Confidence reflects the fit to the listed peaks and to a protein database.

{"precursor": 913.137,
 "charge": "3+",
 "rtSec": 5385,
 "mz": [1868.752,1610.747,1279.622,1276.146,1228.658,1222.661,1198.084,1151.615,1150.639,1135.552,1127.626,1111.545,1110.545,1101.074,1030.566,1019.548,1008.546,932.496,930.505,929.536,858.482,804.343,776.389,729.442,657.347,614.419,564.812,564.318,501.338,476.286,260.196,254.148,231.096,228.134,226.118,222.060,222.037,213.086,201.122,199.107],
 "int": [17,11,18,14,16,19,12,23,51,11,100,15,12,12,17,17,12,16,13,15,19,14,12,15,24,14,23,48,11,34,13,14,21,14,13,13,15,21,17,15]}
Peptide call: APPPLPPVYSMETETPTAEDIQLLK - 99%
Modified residues: none
Intensity explained: 53%
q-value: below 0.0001
Order taken from the database: A1-L5, P6-S10, M11-E12, T13-E14, Q22-L23, L24-K25
Peak annotations: y2 +LK (260.196); y4 +QL (501.338); y5 +I (614.419); y6 +D (729.442); y7 +E (858.482); y8 +A (929.536); y9 +T (1030.566); y10 +P (1127.626); y10^2 (564.318); y11 +T (1228.658); b5 (476.286); b10 (1019.548); b12 +ME (1279.622); b15 +TET (1610.747); y23-18^2 (1276.146); int(TP) (199.107); int(ET-18) (213.086); int(ET) (231.096)

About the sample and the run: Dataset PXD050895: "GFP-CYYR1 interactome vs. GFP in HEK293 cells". The sample was obtained from Homo sapiens. The study asks which proteins interact with the previously uncharacterised protein CYYR1. HEK293 cells were transfected with GFP-CYYR1 or GFP alone, and lysates were purified on GFP-Trap resin and compared by label-free quantitative proteomics, with five biological replicates per condition. Sample conditions: strain: HEK293; material: cell lysate; extract: GFP-Trap affinity pull-down. Enzyme: trypsin. Instrument: Q Exactive HF-X, HCD.